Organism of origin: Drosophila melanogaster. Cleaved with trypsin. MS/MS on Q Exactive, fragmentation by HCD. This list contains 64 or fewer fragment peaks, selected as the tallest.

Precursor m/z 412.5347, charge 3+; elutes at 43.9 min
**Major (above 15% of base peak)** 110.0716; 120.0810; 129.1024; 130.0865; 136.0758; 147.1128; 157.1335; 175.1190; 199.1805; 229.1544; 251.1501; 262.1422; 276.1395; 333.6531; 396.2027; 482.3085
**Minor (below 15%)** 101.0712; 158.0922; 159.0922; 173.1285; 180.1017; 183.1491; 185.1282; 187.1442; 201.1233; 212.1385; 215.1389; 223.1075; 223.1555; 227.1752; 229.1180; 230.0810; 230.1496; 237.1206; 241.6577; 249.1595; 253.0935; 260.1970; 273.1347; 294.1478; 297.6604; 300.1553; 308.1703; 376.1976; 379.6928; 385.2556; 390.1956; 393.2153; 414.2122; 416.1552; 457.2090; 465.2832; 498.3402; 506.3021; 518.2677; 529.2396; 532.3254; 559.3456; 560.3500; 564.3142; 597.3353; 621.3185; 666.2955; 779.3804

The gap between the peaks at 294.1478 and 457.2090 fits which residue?
The observed gap, 163.0612, agrees with the residue mass of tyrosine (Y), 163.0633.

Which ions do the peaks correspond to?
110.0716: immonium H, 129.1024: y1-H2O, 130.0865: y1-NH3, 136.0758: immonium Y, 147.1128: y1, 223.1555: a2, 230.1496: y2-CH4SO, 251.1501: b2, 276.1395: b4++, 294.1478: y2, 333.6531: b5++, 390.1956: b6++, 393.2153: y3-CH4SO, 396.2027: b3-H2O, 414.2122: b3, 416.1552: int(YHD), 457.2090: y3, 529.2396: int(LYHD), 666.2955: b5, 779.3804: b6

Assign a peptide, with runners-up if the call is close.
HLYHDLYM[Oxidation]K (0.99)

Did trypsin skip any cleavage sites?
None present.

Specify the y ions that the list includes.
y1, y2 and y3.

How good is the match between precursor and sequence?
The theoretical m/z is 412.5341, which gives an error of +1.4 ppm.

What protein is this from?
Large ribosomal subunit protein eL19 (RpL19, P36241), residues 118 to 126.